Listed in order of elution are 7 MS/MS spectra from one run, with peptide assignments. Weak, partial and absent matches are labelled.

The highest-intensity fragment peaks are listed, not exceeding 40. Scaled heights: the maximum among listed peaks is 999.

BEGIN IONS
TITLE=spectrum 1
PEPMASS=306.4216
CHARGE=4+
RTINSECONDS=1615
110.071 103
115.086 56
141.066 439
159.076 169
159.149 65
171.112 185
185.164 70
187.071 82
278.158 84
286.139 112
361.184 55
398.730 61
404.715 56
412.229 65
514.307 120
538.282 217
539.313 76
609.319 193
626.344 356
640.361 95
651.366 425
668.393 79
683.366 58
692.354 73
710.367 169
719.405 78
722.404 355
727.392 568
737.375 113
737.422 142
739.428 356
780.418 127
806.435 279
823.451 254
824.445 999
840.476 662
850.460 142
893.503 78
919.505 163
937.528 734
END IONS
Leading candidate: VADPTAHRRSL (firm)
Precursor mass error: -0.4 ppm | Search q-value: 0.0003
Peaks accounted for: 668.39 -> y5, 739.43 -> y6, 840.48 -> y7, 937.53 -> y8, 171.11 -> b2, 286.14 -> b3, 514.31 -> y4-NH3, 651.37 -> y5-NH3, 722.40 -> y6-NH3, 823.45 -> y7-NH3, 412.23 -> y7-NH3++, 159.08 -> internal AD-CO, 187.07 -> internal AD, 719.41 -> internal PTAHRR, 110.07 -> immonium H

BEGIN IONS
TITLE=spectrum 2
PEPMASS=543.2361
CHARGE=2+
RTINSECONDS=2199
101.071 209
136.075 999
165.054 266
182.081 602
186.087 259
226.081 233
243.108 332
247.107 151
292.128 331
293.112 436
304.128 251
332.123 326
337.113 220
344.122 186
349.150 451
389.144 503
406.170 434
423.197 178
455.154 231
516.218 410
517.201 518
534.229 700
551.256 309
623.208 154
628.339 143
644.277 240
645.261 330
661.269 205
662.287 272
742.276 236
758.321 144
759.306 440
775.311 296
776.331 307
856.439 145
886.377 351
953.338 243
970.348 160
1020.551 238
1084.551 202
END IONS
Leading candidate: QGYGQQNQY (firm)
Precursor mass error: +0.2 ppm | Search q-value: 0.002
Peaks accounted for: 182.08 -> y1, 186.09 -> b2, 349.15 -> b3, 406.17 -> b4, 534.23 -> b5, 662.29 -> b6, 776.33 -> b7, 292.13 -> y2-H2O, 293.11 -> y2-NH3, 332.12 -> b3-NH3, 389.14 -> b4-NH3, 516.22 -> b5-H2O, 517.20 -> b5-NH3, 644.28 -> b6-H2O, 645.26 -> b6-NH3, 758.32 -> b7-H2O, 759.31 -> b7-NH3, 886.38 -> b8-H2O, 101.07 -> a1, 243.11 -> internal QN, 136.08 -> immonium Y

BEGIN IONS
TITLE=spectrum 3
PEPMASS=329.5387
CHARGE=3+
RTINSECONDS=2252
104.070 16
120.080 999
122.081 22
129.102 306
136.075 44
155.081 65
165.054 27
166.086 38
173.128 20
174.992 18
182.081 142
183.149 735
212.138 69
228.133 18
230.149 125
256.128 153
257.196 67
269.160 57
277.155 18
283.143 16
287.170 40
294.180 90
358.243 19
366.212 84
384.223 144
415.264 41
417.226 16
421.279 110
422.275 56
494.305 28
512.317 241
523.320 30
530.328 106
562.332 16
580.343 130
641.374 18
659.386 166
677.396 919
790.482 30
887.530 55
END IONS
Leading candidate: VPIPGTKKF (firm)
Precursor mass error: -1.8 ppm | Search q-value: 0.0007
Peaks accounted for: 166.09 -> y1, 294.18 -> y2, 422.28 -> y3, 523.32 -> y4, 580.34 -> y5, 677.40 -> y6, 790.48 -> y7, 887.53 -> y8, 277.16 -> y2-NH3, 562.33 -> y5-H2O, 659.39 -> y6-H2O, 155.08 -> internal PG, 212.14 -> internal TK-H2O, 230.15 -> internal TK, 256.13 -> internal PGT, 257.20 -> internal KK, 269.16 -> internal GTK-H2O, 287.17 -> internal GTK, 358.24 -> internal TKK, 384.22 -> internal PGTK, 415.26 -> internal GTKK, 512.32 -> internal PGTKK, 120.08 -> immonium F

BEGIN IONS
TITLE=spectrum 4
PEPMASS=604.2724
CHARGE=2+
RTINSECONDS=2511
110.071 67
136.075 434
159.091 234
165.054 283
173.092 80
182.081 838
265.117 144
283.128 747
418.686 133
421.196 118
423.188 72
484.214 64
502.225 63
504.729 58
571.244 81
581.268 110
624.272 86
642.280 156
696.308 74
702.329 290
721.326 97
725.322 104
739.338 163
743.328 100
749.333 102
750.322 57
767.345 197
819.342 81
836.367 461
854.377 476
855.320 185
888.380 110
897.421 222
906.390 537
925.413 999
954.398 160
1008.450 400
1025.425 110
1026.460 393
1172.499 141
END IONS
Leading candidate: WPHSTSASATY (firm)
Precursor mass error: -0.3 ppm | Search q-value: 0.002
Peaks accounted for: 182.08 -> y1, 283.13 -> y2, 421.20 -> b3, 696.31 -> b6, 767.35 -> b7, 854.38 -> b8, 925.41 -> b9, 1026.46 -> b10, 265.12 -> y2-H2O, 423.19 -> y4-H2O, 906.39 -> y9-H2O, 502.23 -> y10-H2O++, 749.33 -> b7-H2O, 836.37 -> b8-H2O, 418.69 -> b8-H2O++, 1008.45 -> b10-H2O, 504.73 -> b10-H2O++, 897.42 -> a9, 173.09 -> internal AT, 581.27 -> internal PHSTSA, 110.07 -> immonium H, 136.08 -> immonium Y, 159.09 -> immonium W

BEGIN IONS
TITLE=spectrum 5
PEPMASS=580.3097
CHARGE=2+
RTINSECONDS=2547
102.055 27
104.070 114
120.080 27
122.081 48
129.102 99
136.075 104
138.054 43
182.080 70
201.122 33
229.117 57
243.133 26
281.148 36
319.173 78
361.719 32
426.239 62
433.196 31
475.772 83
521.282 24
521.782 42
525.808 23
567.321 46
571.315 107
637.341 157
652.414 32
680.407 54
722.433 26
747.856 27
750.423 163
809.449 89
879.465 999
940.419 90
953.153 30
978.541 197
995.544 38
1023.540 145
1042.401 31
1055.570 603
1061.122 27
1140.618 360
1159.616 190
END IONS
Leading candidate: TLREHLEVY (firm)
Precursor mass error: +1.3 ppm | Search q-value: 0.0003
Peaks accounted for: 182.08 -> y1, 281.15 -> y2, 637.34 -> b5, 319.17 -> b5++, 750.42 -> b6, 879.47 -> b7, 978.54 -> b8, 722.43 -> a6, 201.12 -> internal EV-CO, 229.12 -> internal EV, 243.13 -> internal LE, 102.06 -> immonium E, 136.08 -> immonium Y

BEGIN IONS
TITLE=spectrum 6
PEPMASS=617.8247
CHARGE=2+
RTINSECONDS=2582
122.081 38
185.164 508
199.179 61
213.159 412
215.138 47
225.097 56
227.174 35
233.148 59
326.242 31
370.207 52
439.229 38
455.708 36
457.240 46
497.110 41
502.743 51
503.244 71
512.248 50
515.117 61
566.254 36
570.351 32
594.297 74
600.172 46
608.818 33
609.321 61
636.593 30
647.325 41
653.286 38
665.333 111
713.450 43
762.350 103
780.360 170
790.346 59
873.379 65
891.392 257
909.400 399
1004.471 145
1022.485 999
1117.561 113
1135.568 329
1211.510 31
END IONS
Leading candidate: VLLEDAHSHTL (firm)
Precursor mass error: -0.4 ppm | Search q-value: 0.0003
Peaks accounted for: 233.15 -> y2, 370.21 -> y3, 457.24 -> y4, 594.30 -> y5, 665.33 -> y6, 780.36 -> y7, 909.40 -> y8, 1022.49 -> y9, 1135.57 -> y10, 213.16 -> b2, 326.24 -> b3, 215.14 -> y2-H2O, 439.23 -> y4-H2O, 647.33 -> y6-H2O, 762.35 -> y7-H2O, 891.39 -> y8-H2O, 1004.47 -> y9-H2O, 502.74 -> y9-H2O++, 1117.56 -> y10-H2O, 185.16 -> a2, 608.82 -> prec-H2O++, 199.18 -> internal LL-CO, 225.10 -> internal HS, 227.17 -> internal LL

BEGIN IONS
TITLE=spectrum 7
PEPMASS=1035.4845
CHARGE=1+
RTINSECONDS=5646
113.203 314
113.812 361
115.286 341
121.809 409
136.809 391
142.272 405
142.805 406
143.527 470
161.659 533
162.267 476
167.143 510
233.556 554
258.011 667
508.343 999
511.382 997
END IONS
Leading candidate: PILALSC(cam)M(ox)D (tentative)
Peaks accounted for: 508.34 -> b5

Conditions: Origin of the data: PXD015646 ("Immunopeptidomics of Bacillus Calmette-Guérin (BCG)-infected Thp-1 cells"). No protease was used to prepare these peptides. The spectra were recorded on Orbitrap Fusion Lumos.